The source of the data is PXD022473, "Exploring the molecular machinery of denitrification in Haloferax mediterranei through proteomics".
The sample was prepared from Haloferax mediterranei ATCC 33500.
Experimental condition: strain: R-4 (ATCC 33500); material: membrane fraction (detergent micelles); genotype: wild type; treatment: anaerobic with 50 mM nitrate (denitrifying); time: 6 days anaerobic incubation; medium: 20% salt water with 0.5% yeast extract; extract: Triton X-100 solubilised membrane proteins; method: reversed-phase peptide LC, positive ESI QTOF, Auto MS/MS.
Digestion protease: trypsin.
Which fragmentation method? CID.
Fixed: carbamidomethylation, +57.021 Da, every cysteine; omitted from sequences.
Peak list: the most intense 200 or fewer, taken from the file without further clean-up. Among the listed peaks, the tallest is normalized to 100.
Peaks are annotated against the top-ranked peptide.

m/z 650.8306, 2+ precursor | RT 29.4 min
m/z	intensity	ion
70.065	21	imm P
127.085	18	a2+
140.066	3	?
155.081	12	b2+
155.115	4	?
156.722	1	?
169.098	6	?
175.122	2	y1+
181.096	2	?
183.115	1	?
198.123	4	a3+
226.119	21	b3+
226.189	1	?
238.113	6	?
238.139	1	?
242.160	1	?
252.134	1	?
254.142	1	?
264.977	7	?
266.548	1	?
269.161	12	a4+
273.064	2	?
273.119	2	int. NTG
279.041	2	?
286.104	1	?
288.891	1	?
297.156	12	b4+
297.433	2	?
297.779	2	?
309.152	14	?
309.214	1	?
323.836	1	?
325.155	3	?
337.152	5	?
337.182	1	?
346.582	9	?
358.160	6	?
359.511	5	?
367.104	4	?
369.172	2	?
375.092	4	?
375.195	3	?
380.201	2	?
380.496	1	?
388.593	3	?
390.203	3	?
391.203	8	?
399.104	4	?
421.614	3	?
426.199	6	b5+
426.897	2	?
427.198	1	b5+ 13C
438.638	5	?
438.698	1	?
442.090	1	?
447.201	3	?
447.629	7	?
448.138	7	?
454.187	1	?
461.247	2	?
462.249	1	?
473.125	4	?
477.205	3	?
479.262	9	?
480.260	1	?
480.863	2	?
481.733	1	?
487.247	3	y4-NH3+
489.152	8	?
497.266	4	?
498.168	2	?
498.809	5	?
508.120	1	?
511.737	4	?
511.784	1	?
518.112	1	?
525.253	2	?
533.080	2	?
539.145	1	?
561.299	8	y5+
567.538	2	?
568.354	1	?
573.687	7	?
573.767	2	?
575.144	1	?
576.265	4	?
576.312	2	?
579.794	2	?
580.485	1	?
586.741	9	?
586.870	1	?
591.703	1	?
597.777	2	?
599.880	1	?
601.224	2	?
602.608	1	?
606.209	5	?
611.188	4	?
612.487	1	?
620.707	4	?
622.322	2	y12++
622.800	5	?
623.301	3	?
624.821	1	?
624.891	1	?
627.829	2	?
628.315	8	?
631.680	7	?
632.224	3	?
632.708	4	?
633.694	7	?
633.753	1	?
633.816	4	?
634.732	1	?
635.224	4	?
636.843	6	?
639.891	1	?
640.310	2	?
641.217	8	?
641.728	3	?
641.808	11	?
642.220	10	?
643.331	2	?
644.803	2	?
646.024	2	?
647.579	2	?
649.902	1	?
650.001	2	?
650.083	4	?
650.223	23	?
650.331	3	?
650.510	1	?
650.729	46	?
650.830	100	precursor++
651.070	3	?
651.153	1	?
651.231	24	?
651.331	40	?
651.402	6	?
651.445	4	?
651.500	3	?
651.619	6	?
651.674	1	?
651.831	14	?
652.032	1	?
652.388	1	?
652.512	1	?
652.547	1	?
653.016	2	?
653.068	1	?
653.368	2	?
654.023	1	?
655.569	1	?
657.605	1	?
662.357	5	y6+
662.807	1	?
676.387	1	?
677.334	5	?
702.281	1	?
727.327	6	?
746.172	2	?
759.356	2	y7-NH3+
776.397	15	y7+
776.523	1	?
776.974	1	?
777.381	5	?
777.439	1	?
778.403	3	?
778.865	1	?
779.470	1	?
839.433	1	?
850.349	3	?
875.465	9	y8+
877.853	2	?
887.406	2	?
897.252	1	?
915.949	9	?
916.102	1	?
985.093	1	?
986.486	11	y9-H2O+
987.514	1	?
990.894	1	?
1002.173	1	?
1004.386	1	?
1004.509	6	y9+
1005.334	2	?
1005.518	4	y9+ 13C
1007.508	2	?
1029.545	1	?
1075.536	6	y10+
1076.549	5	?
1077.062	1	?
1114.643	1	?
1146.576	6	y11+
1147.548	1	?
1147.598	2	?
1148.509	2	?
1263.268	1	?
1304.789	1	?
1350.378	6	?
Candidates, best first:
- GPAAT(+27.99)VNTGETVR (prob. 90%)
Mods: formylation on T5
Chemical formula: C53H89N17O21
Calculated mass: 1299.6419 Da
Protein match: Copper-containing nitrite reductase (aniA, I3R6L2)
Location: 251-263
Taxon: Haloferax mediterranei
Precursor neutral mass: 1299.647 Da
Residues the ladder does not order: G9-V12